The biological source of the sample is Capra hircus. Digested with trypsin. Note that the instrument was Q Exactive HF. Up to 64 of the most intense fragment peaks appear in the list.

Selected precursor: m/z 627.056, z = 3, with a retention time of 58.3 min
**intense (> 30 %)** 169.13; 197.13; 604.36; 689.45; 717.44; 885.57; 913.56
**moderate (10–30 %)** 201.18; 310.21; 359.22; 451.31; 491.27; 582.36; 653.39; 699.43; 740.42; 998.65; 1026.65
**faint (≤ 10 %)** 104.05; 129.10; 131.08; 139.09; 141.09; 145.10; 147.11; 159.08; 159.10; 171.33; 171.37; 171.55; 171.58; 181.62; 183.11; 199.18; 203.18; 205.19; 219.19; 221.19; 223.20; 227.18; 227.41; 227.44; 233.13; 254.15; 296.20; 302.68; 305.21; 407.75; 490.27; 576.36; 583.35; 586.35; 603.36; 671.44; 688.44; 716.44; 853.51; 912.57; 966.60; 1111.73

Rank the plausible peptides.
(itraq8)-E(cam)LLPVLISAMK(itraq8), probability 0.90

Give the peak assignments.
104.05 = imm. M, 131.08 = internal SA-28, 159.08 = internal SA, 169.13 = internal PV-28, 197.13 = internal PV, 199.18 = internal LL-28, 227.18 = internal LL, 310.21 = internal LPV, 451.31 = y1, 491.27 = b1, 576.36 = a2, 582.36 = y2, 586.35 = b2-18, 604.36 = b2, 653.39 = y3, 689.45 = a3, 699.43 = b3-18, 717.44 = b3, 740.42 = y4, 853.51 = y5, 885.57 = a5, 913.56 = b5, 998.65 = a6, 1026.65 = b6

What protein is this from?
Vinculin (VCL, A0A452DLF4), residues 200 to 210 (not unique: other genes encoding it, 3).

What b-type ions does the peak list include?
b1, b2, b3, b5 and b6.

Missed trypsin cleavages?
No.